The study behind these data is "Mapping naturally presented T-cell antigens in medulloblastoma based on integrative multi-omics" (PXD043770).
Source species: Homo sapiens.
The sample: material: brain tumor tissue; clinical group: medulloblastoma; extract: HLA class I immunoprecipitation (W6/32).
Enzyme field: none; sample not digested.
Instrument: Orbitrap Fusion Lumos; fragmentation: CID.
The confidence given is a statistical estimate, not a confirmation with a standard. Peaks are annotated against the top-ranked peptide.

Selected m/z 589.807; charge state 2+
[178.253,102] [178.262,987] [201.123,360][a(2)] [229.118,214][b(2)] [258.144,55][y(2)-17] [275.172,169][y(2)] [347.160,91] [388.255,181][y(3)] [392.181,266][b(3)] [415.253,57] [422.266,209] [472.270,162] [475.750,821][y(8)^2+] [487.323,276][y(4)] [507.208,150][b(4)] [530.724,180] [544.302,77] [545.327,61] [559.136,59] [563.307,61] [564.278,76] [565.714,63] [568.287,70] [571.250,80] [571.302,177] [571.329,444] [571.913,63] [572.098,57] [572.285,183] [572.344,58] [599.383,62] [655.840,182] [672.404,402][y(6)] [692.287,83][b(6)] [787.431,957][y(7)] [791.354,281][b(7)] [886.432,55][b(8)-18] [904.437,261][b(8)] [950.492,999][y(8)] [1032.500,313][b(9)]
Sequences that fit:
1) DLYDGQVLQK [99%]
PTMs: none
Theoretical neutral mass: 1177.5979 Da
Backbone bonds with an ion: 7 of 9
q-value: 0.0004
Stretches of unproven order: D1-L2, G5-Q6